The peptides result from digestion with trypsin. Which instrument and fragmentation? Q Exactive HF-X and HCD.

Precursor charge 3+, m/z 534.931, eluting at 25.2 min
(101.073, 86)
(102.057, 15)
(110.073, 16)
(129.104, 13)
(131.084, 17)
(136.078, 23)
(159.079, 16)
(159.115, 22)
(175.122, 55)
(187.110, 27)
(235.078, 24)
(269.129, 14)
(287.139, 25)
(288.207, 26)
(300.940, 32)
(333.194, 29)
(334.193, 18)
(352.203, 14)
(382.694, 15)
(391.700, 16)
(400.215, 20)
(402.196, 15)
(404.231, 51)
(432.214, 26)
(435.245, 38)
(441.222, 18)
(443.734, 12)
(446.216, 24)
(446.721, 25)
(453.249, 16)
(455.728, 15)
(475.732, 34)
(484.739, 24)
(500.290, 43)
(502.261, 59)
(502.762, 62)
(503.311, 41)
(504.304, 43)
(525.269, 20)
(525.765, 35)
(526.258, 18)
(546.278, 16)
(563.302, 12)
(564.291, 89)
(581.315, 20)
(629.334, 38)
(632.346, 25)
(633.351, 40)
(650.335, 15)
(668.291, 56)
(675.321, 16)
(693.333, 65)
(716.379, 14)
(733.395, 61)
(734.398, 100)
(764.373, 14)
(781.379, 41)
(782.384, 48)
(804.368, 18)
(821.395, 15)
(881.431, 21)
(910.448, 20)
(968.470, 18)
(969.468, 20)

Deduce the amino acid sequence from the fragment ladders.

Precursor (3+) at m/z 534.931: neutral mass 1601.771 Da.

y ions in order from the C-terminus, measured from water plus a proton (19.018):
y1 175.122: +156.104 = R
y2 288.207: +113.085 = L/I
y3 435.245: +147.038 = M(+15.99)
y4 564.291: +129.046 = E
y5 693.333: +129.042 = E
y6 821.395: +128.062 = Q
MH+ minus the last y ion: 781.38 = a gap of unknown composition

The b series goes from the N-terminus, and its starting value is a proton (1.007):
b 352.203: +351.196 = a gap of unknown composition
b 453.249: +101.046 = T
b 581.315: +128.066 = Q
b 782.384: +201.069 = tentatively N + S, order unknown
b 910.448: +128.064 = Q

The steps fix [351.196 Da]TQ[201.069 Da]QEEM(+15.99)LR, where a mass stands for residues that they leave open. L stands for leucine or isoleucine, which have the same mass.

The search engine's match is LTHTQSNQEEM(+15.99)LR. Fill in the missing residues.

The gap of 351.196 is LTH, calculated 351.191.
The gap of 201.069 is SN, calculated 201.075.
The peptide's calculated mass is 1601.747 Da.

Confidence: 0.99
Interpreted peaks: 101.073 [immonium Q]; 102.057 [immonium E]; 110.073 [immonium H]; 175.122 [y(1)]; 288.207 [y(2)]; 334.193 [b(3)-H2O]; 352.203 [b(3)]; 382.694 [b(7)-H2O++]; 391.700 [b(7)++]; 402.196 [y(6)-H2O++]; 435.245 [y(3)]; 446.721 [b(8)-H2O++]; 453.249 [b(4)]; 455.728 [b(8)++]; 500.290 [y(4)-CH4SO]; 546.278 [y(4)-H2O]; 563.302 [b(5)-H2O]; 564.291 [y(4)]; 581.315 [b(5)]; 629.334 [y(5)-CH4SO]; 650.335 [b(6)-H2O]; 675.321 [y(5)-H2O]; 693.333 [y(5)]; 764.373 [b(7)-H2O]; 782.384 [b(7)]; 804.368 [y(6)-NH3]; 821.395 [y(6)]; 910.448 [b(8)]
Probably mixed in: VSM(+15.99)TEVAGTR/2 at m/z 533.77, with 187.110 [b(2)]; 333.194 [y(3)]; 404.231 [y(4)]; 632.346 [y(6)]; 733.395 [y(7)]